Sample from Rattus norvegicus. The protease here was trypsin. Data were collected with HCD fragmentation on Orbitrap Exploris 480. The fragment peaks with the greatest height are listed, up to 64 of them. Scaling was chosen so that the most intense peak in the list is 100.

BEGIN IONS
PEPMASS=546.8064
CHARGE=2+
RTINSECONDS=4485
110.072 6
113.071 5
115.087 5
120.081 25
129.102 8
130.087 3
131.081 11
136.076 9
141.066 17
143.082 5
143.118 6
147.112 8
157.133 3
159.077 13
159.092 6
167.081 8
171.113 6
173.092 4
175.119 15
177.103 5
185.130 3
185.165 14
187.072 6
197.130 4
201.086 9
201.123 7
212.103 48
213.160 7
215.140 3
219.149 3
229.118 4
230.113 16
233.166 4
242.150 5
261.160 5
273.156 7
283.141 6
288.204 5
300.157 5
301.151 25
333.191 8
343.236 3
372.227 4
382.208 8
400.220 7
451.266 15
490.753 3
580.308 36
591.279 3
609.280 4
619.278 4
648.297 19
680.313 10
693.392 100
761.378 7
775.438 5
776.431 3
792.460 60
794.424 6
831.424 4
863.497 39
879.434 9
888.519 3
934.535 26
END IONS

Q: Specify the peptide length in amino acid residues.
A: It has 10 residues.

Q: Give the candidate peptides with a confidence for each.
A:
#1 GTAAVLEYLR	confident

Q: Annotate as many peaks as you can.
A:
115.087,internal-AA-CO
131.081,a2
136.076,imm. Y
141.066,b2-H2O
143.082,internal-AA
143.118,internal-AV-CO
159.077,b2
171.113,internal-AV
173.092,internal-TA
175.119,y1
185.165,internal-VL-CO
212.103,b3-H2O
213.160,internal-VL
230.113,b3
242.150,internal-AAV
273.156,a4
283.141,b4-H2O
288.204,y2
301.151,b4
372.227,a5
382.208,b5-H2O
400.220,b5
451.266,y3
580.308,y4
693.392,y5
775.438,y6-NH3
792.460,y6
863.497,y7
934.535,y8

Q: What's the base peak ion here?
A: That peak, m/z 693.392, is y5: the last 5 residues (LEYLR), charge 1+.

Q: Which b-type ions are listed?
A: b2, b3, b4 and b5.

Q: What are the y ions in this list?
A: y1, y2, y3, y4, y5, y6, y7 and y8.